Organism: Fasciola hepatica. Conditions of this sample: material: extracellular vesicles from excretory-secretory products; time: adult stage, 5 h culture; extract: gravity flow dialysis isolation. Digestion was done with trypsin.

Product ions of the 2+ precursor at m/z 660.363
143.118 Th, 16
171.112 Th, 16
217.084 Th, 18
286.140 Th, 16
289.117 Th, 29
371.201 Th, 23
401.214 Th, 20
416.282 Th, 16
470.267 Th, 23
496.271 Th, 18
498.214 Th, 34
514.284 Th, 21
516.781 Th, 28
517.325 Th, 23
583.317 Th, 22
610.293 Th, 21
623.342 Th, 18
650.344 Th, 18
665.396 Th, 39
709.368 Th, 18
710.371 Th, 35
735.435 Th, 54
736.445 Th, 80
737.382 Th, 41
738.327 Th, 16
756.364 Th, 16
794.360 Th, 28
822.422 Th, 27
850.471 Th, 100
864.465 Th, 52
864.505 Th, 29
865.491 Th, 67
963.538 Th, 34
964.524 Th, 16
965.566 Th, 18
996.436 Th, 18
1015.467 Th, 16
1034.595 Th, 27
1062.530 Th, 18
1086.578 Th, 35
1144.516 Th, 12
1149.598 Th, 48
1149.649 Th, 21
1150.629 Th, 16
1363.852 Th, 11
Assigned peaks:
y5+	623.342
y6+	737.382
y7+	850.471
y8+	963.538
y9+	1034.595
y10+	1149.598
b2+	171.112
b3+	286.140
b5+	470.267
a2+	143.118
Interpretation: AVDALLNFETVK
Match confidence: confident
Elemental formula: C60H98N14O19; Bond coverage: 6 of 11; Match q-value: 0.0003; Taxon: Fasciola hepatica; Precursor neutral mass: 1318.711 Da; Residues the ladder does not order: A1-V2, F8-K12